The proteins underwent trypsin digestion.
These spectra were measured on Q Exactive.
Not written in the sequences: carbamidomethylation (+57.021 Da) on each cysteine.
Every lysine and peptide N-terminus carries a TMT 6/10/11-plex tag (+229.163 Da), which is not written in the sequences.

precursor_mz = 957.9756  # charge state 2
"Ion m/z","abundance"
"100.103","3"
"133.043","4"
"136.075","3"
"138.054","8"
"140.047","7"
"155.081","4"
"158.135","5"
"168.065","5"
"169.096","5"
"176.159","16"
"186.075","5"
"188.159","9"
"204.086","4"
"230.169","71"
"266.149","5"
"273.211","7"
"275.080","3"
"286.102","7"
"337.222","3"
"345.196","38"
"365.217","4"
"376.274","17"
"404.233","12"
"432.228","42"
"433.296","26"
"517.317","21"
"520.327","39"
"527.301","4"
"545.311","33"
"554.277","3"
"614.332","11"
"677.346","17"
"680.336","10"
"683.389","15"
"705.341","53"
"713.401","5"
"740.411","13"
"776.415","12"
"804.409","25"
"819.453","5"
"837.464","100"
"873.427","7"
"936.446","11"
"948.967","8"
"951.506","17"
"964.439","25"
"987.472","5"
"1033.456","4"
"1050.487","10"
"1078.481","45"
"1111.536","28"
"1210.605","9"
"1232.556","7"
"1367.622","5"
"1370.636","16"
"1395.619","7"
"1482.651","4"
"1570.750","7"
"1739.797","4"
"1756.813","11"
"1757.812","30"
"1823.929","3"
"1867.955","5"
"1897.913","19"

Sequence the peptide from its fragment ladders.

A neutral mass of 1913.937 Da follows from the precursor at m/z 957.9756 with charge 2+.

y ions read from the C-terminal end; the starting point is water plus a proton (19.018):
y1 376.274: +357.256 = K(+229.16)
y2 433.296: +57.022 = G
y3 520.327: +87.031 = S
y4 683.389: +163.062 = Y
y5 740.411: +57.022 = G
y6 837.464: +97.053 = P
y7 951.506: +114.042 = N
y8 1111.536: +160.030 = C(+57.02)
y9 1210.605: +99.069 = V
y10 1370.636: +160.031 = C(+57.02)
y12 1570.750: +200.114 = a gap, perhaps L/I + S, or T + V
Going from the last y ion to the whole peptide (MH+): 344.19 = D with the terminal +229.16

Start at 1.007 (a proton) and follow the b series from the N-terminus:
b1 345.196: +344.189 = D with the terminal +229.16
b2 432.228: +87.032 = S
b3 545.311: +113.083 = L/I
b4 705.341: +160.030 = C(+57.02)
b5 804.409: +99.068 = V
b6 964.439: +160.030 = C(+57.02)
b7 1078.481: +114.042 = N
b9 1232.556: +154.075 = a gap, perhaps G + P
b10 1395.619: +163.063 = Y
b11 1482.651: +87.032 = S
The whole peptide (MH+ - H2O) lies 414.28 above the last b ion, matching a gap, perhaps G + K(+229.16)

The peptide that matches is DSICVCNPGYSGK, with a calculated mass of 1913.938 Da. These steps cannot tell L from I.

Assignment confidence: firm, 99%
Fragment ions: y1 376.274, y2 433.296, y3 520.327, y4 683.389, y5 740.411, y6 837.464, y7 951.506, y8 1111.536, y9 1210.605, y10 1370.636, y12 1570.750, b1 345.196, b2 432.228, b3 545.311, b4 705.341, b5 804.409, b6 964.439, b7 1078.481, b9 1232.556, b10 1395.619, b11 1482.651, y6-H2O 819.453, b3-H2O 527.301, a2 404.233, a3 517.317, a4 677.346, a5 776.415, a6 936.446, a7 1050.487, a10 1367.622, p-H2O++ 948.967, int(PG) 155.081, int(CN) 275.080, immonium C(cam) 133.043, immonium Y 136.075, cleaved tag 230.169